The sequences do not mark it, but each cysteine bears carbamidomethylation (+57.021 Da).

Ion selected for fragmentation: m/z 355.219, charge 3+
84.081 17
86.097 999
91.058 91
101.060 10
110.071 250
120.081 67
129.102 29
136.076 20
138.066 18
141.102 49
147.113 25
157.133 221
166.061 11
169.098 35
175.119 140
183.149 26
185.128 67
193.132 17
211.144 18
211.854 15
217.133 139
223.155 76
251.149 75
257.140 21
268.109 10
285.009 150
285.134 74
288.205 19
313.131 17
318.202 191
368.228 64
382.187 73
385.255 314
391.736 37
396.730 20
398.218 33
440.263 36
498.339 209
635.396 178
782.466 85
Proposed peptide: IAPFHLPIR
ID confidence: 0.99
Other candidates: none close
Modified residues: none
Formula: C52H82N14O10
Monoisotopic mass: 1062.6338 Da
Explained intensity: 86%
Backbone bonds with an ion: 7 of 8
Precursor neutral mass: 1062.635 Da
Assignments:
- imm. L/I, 86.097
- imm. H, 110.071
- imm. F, 120.081
- int. AP-CO, 141.102
- a2, 157.133
- int. AP, 169.098
- y1, 175.119
- int. LP-CO, 183.149
- b2, 185.128
- y3(2+), 193.132
- int. LP, 211.144
- int. HL-CO, 223.155
- int. HL, 251.149
- int. FH-CO, 257.140
- int. FH, 285.134
- y2, 288.205
- y5(2+), 318.202
- y3-NH3, 368.228
- int. PFH, 382.187
- y3, 385.255
- y6(2+), 391.736
- int. FHL, 398.218
- y7(2+), 440.263
- y4, 498.339
- y5, 635.396
- y6, 782.466

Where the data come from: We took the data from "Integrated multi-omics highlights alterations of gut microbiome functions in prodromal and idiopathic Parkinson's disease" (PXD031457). Sample conditions: organism: human gut metagenome; material: feces. Enzyme: trypsin. MS/MS acquired on Q Exactive HF.